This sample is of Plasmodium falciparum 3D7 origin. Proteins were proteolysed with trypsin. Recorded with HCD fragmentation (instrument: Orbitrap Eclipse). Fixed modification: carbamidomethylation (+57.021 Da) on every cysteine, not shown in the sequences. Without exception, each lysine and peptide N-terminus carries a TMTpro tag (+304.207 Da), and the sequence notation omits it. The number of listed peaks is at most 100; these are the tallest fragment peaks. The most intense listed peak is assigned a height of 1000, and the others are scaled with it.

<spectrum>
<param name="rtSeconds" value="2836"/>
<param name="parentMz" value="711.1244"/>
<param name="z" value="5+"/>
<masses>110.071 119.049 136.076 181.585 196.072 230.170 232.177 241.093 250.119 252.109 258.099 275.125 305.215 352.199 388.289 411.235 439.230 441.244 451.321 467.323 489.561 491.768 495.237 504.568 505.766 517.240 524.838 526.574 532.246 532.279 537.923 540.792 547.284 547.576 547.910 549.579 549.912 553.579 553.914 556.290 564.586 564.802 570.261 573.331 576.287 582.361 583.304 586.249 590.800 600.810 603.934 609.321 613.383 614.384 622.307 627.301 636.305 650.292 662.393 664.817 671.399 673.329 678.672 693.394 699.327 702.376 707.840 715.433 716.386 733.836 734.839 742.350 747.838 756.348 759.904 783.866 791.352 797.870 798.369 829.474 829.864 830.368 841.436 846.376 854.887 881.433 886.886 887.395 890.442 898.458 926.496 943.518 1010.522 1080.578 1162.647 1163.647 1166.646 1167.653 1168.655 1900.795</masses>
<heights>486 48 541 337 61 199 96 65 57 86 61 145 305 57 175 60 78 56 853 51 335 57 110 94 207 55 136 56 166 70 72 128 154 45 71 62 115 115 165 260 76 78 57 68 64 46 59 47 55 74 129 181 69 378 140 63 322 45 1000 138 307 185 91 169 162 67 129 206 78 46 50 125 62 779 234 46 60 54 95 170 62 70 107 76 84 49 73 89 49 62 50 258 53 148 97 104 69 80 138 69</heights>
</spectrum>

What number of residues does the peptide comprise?
Its length is 23 residues.

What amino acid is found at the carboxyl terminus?
Lysine, i.e. K.

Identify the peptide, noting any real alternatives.
  REYQETCGS[+79.9663]NM[+15.9949]NYSTIHHNNTYK - secure

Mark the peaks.
| m/z | ion |
|---|---|
| 451.321 | y1 |
| 756.348 | b10-H3PO4++ |
| 136.076 | imm Y |
| 110.071 | imm H |
| 614.384 | y2 |
| 636.305 | b7++ |
| 305.215 | cleaved tag |
| 556.290 | b6++ |
| 943.518 | y5 |
| 759.904 | y10++ |
| 505.766 | b5++ |
| 715.433 | y3 |
| 609.321 | y7++ |
| 829.474 | y4 |
| 699.327 | b9-H3PO4++ |
| 547.284 | b6-H2O++ |
| 1080.578 | y6 |
| 275.125 | int. HH |
| 664.817 | b8++ |
| 540.792 | y6++ |
| 841.436 | y11++ |
| 887.395 | b12-H3PO4++ iso1 |
| 252.109 | int. HN |
| 716.386 | y9++ |
| 439.230 | int. STIH |
| 600.810 | y7-NH3++ |
| 886.886 | b12-H3PO4++ |
| 532.279 | y6-NH3++ |
| 830.368 | b11-H3PO4++ iso1 |
| 573.331 | b2-NH3 |
| 627.301 | b7-H2O++ |
| 898.458 | y12++ |
| 829.864 | b11-H3PO4++ |
| 352.199 | int. TIH |
| 441.244 | b4++ |
| 1010.522 | b5 |
| 926.496 | y5-NH3 |

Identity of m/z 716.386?
That's y9++ at m/z 716.386, in other words the last 9 residues (TIHHNNTYK), charge 2+.